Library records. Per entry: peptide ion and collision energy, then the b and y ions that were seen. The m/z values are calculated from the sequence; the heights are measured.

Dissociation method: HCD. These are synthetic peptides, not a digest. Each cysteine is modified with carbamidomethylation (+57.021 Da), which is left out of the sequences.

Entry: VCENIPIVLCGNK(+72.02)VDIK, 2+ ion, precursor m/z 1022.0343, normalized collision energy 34
147.113 710 y1
260.197 524 y2
375.224 491 y3
474.292 290 y4
674.408 507 y5
788.451 333 y6
845.473 999 y7

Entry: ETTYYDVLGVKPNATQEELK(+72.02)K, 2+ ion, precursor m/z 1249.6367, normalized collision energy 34
147.113 107 y1
332.145 280 b3
347.229 651 y2
460.313 163 y3
495.209 107 b4
589.356 165 y4
718.398 180 y5
773.299 198 b6
846.457 87 y6
872.367 90 b7
947.504 130 y7
1018.542 82 y8
1229.637 999 y10
1357.732 444 y11
1513.822 393 y13
1626.906 166 y14

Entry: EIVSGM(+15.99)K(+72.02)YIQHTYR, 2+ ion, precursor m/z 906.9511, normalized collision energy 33
175.119 221 y1
243.134 671 b2
338.182 206 y2
342.202 85 b3
429.234 32 b4
439.230 307 y3
576.289 555 y4
590.809 69 y8++
633.291 24 b6
664.327 36 y9++
692.838 100 y10++
704.347 999 y5
736.354 221 y11++
785.888 96 y12++
817.432 493 y6
833.407 49 b7
842.430 114 y13++
980.495 697 y7
996.471 27 b8
1180.611 481 y8
1327.646 44 y9
1384.668 182 y10
1471.700 298 y11
1570.768 39 y12

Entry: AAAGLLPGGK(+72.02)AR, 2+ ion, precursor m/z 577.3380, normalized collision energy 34
143.081 48 b2
175.119 187 y1
214.119 13 b3
246.156 31 y2
271.140 82 b4
329.188 69 y6++
384.224 124 b5
385.730 13 y7++
446.272 6 y3
497.308 18 b6
503.294 13 y4
560.315 56 y5
657.368 999 y6
770.452 219 y7
883.536 36 y8
940.557 68 y9
1011.595 26 y10

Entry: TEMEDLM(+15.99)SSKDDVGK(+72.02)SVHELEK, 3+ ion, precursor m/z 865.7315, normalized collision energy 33
147.113 52 y1
231.098 451 b2
276.155 42 y2
362.138 48 b3
389.239 82 y3
421.224 16 y7++
491.181 30 b4
518.282 83 y4
521.282 20 y8++
549.793 42 y9++
599.327 24 y10++
606.208 34 b5
655.341 128 y5
656.841 11 y11++
699.774 9 b12++
714.354 14 y12++
754.409 42 y6
778.402 35 y13++
821.918 36 y14++
841.441 192 y7
865.434 999 y15++
938.951 87 y16++
995.494 81 y17++
1041.557 45 y8
1053.007 78 y18++
1098.579 210 y9
1103.978 21 b19++
1117.528 90 y19++
1183.048 124 y20++
1197.647 67 y10
1312.674 42 y11
1398.540 22 b12
1427.701 67 y12
1555.796 14 y13
1729.860 25 y15

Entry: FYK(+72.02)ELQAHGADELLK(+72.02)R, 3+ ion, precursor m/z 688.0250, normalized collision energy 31
175.119 999 y1
256.131 888 b3++
311.139 206 b2
375.235 349 y2
441.224 28 b6++
488.319 83 y3
511.255 194 b3
555.799 217 y9++
573.783 96 b9++
601.403 125 y4
640.298 476 b4
655.347 173 y11++
666.815 102 b11++
711.889 124 y12++
730.446 133 y5
731.336 24 b12++
776.410 595 y13++
845.473 105 y6
876.468 883 y14++
958.000 122 y15++
973.531 581 y8
1110.590 336 y9
1146.558 23 b9
1181.627 178 y10

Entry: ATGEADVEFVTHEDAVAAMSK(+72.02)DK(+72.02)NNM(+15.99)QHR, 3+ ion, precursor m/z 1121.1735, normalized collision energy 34
173.092 206 b2
175.119 782 y1
312.178 253 y2
359.156 214 b4
440.236 208 y3
701.315 287 y5
1121.502 999 y18++
1130.501 420 y8
1295.095 241 y21++
1417.649 312 y10
1690.764 242 y13

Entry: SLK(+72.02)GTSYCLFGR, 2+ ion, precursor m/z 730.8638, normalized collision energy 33
175.119 300 y1
201.123 304 b2
232.140 488 y2
379.209 458 y3
401.239 705 b3
458.261 84 b4
492.293 266 y4
559.309 21 b5
1060.488 999 y9